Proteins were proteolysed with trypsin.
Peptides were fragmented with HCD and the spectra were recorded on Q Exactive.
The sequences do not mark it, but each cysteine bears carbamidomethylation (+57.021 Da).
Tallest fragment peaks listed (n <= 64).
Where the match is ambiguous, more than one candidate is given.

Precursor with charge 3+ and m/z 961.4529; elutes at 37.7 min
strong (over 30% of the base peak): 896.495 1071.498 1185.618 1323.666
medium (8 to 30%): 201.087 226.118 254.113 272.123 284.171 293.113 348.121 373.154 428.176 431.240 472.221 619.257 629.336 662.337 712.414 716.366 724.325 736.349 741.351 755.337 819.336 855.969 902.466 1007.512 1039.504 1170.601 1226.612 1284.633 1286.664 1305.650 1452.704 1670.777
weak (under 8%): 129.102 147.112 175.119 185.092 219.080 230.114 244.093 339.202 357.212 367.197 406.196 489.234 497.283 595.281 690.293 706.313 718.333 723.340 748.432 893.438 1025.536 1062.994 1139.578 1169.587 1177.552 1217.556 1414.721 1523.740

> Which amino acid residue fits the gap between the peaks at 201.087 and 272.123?
The gap amounts to 71.036; the matching residue is alanine (A) at residue mass 71.037.

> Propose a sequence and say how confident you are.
{"EAALNNQPM(+15.99)QVM(+15.99)AEPSNEPSPALFHK": "99%"}

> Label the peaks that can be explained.
y1-H2O 129.102 | y1 147.112 | int(PS) 185.092 | b2 201.087 | int(M(+15.99)A) 219.080 | int(QP) 226.118 | int(NE) 244.093 | b3-H2O 254.113 | b3 272.123 | y2 284.171 | int(M(+15.99)AE) 348.121 | b4-H2O 367.197 | int(QPM(+15.99)) 373.154 | int(EPSN) 428.176 | y3 431.240 | int(PM(+15.99)QV) 472.221 | b6-H2O 595.281 | int(PM(+15.99)QVM(+15.99)) 619.257 | y12++ 662.337 | int(PM(+15.99)QVM(+15.99)A) 690.293 | y6 712.414 | b7-H2O 723.340 | b7-NH3 724.325 | b7 741.351 | y8 896.495 | y9 1025.536 | y19-CH4SO++ 1039.504 | y19-NH3++ 1062.994 | y19++ 1071.498 | y10 1139.578 | y11 1226.612 | y12-H2O 1305.650 | y12 1323.666 | y13 1452.704 | y14 1523.740 | y15 1670.777

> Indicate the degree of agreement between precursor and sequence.
m/z (calc) = 961.4531; error = -0.2 ppm.

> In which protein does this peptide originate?
Histone-lysine N-methyltransferase SMYD1 (SMYD1, Q8NB12), residues 463 to 488.